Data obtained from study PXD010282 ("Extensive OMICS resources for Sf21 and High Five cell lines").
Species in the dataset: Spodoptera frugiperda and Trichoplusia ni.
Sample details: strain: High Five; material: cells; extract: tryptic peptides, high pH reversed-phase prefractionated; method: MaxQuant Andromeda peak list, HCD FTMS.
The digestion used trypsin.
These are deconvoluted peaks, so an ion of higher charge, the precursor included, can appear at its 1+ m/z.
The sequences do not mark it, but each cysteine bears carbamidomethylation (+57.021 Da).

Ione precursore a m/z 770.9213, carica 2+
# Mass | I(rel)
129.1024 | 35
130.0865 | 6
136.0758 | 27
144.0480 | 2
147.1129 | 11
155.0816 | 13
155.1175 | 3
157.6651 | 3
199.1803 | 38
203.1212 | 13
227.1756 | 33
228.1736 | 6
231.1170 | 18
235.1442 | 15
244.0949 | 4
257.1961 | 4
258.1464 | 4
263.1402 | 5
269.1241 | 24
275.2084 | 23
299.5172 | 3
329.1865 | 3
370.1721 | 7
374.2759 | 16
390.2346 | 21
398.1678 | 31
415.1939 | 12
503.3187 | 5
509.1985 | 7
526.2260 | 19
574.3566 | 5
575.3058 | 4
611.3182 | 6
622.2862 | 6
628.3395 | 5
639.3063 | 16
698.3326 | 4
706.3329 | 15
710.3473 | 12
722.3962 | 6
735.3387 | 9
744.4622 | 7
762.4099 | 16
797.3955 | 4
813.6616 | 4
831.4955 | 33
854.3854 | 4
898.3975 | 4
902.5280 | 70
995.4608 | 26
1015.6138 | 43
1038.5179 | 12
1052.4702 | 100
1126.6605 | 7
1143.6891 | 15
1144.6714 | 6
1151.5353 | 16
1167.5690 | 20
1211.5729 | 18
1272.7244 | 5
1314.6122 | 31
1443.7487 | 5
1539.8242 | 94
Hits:
* PGNEQLASGLAEVKK - 0.99
Mods: none | Elemental formula: C66H113N19O23 | Calculated mass: 1539.8257 Da | Precursor error: +1.5 ppm | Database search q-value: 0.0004 | Protein: Stress-induced-phosphoprotein 1 (LOC113497453, A0A7E5VWU5) | Location: 103-117 | Protein's organism: Trichoplusia ni | Precursor neutral mass: 1539.828 Da | Peptide ends: one end was not made by the enzyme | Residues whose order the peaks leave open: G9-L10
Fragment annotation: 129.1024 -> y1-H2O+; 130.0865 -> y1-NH3+; 147.1129 -> y1+; 155.0816 -> b2+; 244.0949 -> internal-NE; 257.1961 -> y2-H2O+; 258.1464 -> internal-SGL; 269.1241 -> b3+; 275.2084 -> y2+; 370.1721 -> a4+; 374.2759 -> y3+; 398.1678 -> b4+; 503.3187 -> y4+; 509.1985 -> b5-NH3+; 526.2260 -> b5+; 574.3566 -> y5+; 611.3182 -> a6+; 622.2862 -> b6-NH3+; 639.3063 -> b6+; 710.3473 -> b7+; 722.3962 -> y14++; 744.4622 -> y7+; 762.4099 -> precursor-NH3++; 831.4955 -> y8+; 902.5280 -> y9+; 1015.6138 -> y10+; 1038.5179 -> b11+; 1167.5690 -> b12+; 1272.7244 -> y12+